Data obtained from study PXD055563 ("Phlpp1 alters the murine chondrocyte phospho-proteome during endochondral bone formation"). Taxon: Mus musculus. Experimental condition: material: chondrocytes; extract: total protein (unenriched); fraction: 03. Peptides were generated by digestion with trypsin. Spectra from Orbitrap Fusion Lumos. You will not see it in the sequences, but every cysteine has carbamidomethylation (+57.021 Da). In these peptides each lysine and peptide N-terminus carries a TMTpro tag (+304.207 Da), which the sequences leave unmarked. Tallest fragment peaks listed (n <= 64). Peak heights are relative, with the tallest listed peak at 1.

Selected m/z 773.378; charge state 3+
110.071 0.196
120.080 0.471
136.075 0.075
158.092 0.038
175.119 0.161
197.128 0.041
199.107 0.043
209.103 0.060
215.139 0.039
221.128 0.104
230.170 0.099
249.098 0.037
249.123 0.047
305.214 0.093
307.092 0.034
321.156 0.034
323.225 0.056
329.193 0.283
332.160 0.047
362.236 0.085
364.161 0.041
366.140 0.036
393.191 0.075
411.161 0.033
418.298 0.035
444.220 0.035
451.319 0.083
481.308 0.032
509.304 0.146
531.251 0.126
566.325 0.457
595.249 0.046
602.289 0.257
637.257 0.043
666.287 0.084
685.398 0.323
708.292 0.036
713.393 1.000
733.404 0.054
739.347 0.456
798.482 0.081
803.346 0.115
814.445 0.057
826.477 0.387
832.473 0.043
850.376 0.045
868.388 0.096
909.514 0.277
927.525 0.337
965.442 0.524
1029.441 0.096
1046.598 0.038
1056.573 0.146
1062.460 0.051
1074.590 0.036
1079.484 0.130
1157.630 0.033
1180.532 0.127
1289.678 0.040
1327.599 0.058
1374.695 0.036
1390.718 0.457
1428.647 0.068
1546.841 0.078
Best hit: GFGFITFTNPEHASDAM(ox)R
Reliability: secure
Formula: C97[13C]7H153N25[15N]2O31S
Calculated monoisotopic mass: 2317.1122 Da
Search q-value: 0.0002
From protein: RNA-binding protein 3 (Rbm3, O89086)
Protein positions: 48-65
Precursor neutral mass: 2317.112 Da
Stretches of unproven order: T8-N9, P10-E11, S14-D15, A16-M17
Fragment annotation:
110.071 → imm H
120.080 → imm F
158.092 → y1-NH3
175.119 → y1
197.128 → int(IT-H2O)
209.103 → int(HA)
215.139 → int(IT)
221.128 → int(TF-CO)
249.123 → int(TF)
305.214 → whole tag
329.193 → y3-CH4SO
362.236 → b1
364.161 → int(PEH)
393.191 → y3
411.161 → int(HASD)
444.220 → y4-CH4SO
481.308 → a2
509.304 → b2
531.251 → y5-CH4SO
566.325 → b3
595.249 → y5
602.289 → y6-CH4SO
637.257 → int(PEHASD)
666.287 → y6
685.398 → a4
713.393 → b4
739.347 → y7-CH4SO
798.482 → a5
803.346 → y7
826.477 → b5
868.388 → y15-NH3++
909.514 → b6-H2O
927.525 → b6
965.442 → y9-CH4SO
1029.441 → y9
1046.598 → a7
1074.590 → b7
1079.484 → y10-CH4SO
1157.630 → b8-H2O
1180.532 → y11-CH4SO
1289.678 → b9
1327.599 → y12-CH4SO
1428.647 → y13-CH4SO